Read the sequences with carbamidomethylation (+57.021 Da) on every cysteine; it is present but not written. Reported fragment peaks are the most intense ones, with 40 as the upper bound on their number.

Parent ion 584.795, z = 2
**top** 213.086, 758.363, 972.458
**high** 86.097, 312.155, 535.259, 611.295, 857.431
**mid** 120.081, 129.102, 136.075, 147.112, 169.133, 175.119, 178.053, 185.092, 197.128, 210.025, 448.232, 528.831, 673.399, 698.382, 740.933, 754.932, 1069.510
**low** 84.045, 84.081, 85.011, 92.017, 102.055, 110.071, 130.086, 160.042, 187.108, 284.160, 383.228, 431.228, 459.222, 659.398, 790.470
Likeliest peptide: VPDVFYCLR
Confidence: secure, 99%
Chemical formula: C54H81N13O14S; Calculated mass: 1167.5747 Da; Explained intensity: 75%; Backbone bonds with an ion: 7 of 8; Order not fixed by the main ion series: C7-L8
Ion assignments: y1 (175.12) | y3 (448.23) | y4 (611.30) | y5 (758.36) | y6 (857.43) | y7 (972.46) | y8 (1069.51) | y8 2+ (535.26) | b2 (197.13) | b3 (312.16) | a2 (169.13) | a3 (284.16) | int. PD-CO (185.09) | int. PD (213.09) | int. PDVF (459.22) | L/I immonium (86.10) | F immonium (120.08) | Y immonium (136.08)

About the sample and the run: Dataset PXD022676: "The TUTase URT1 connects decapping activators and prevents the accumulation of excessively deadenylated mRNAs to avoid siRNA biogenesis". This sample is of Nicotiana tabacum origin. Sample details: material: leaves; treatment: formaldehyde crosslinking; extract: anti-myc immunoprecipitation. The mass spectrometer was Q Exactive.